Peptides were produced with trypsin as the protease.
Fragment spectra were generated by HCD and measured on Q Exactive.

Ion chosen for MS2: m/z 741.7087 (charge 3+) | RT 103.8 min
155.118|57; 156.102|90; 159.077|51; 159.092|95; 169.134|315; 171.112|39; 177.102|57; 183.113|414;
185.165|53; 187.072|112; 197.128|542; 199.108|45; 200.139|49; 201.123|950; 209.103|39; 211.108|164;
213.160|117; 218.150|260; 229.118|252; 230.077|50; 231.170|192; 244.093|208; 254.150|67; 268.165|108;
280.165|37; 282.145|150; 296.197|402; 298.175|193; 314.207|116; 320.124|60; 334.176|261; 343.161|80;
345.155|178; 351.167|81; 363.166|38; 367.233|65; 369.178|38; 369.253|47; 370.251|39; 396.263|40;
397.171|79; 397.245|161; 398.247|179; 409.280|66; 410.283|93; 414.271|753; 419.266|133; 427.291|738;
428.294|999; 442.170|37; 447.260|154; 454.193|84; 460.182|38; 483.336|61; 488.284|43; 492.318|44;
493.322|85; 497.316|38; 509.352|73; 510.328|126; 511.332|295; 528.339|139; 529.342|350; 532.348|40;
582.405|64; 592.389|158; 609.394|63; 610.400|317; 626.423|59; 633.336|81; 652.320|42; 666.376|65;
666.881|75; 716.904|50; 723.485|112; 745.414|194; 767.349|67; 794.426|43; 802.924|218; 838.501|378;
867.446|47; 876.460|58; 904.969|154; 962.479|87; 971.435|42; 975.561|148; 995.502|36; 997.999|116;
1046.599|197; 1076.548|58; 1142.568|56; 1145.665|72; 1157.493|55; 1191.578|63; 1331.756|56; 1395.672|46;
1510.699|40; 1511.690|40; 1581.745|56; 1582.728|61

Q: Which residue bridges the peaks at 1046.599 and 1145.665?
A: The peaks are 99.066 apart, matching valine (V) with residue mass 99.068.

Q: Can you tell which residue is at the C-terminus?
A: Lysine, written K.

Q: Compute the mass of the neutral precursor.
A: 2222.104 Da, found by subtracting 1.00728 from the m/z and multiplying the difference by 3.

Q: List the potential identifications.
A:
1) EVADGFDGTWVAHPDLVPVAK	almost certain, 99%

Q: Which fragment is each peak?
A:
- 159.092: imm W
- 200.139: y2-18
- 201.123: a2
- 211.108: b2-18
- 218.150: y2
- 229.118: b2
- 244.093: ADG internal
- 268.165: PVA internal
- 282.145: b3-18
- 296.197: VPV internal
- 320.124: DGF internal
- 343.161: VADG internal
- 345.155: GTW internal
- 367.233: VPVA internal
- 396.263: y4-18
- 397.171: b4-18
- 397.245: y4-17
- 409.280: LVPV internal
- 414.271: y4
- 454.193: b5-18
- 460.182: DGTW internal
- 488.284: y9(2+)
- 609.394: y6-17
- 626.423: y6
- 666.376: y12(2+)
- 666.881: y12(2+) isotope
- 716.904: y13(2+)
- 745.414: y14(2+)
- 802.924: y15(2+)
- 838.501: y8
- 867.446: y16-18(2+)
- 876.460: y16(2+)
- 904.969: y17(2+)
- 962.479: y18(2+)
- 975.561: y9
- 997.999: y19(2+)
- 1046.599: y10
- 1145.665: y11
- 1331.756: y12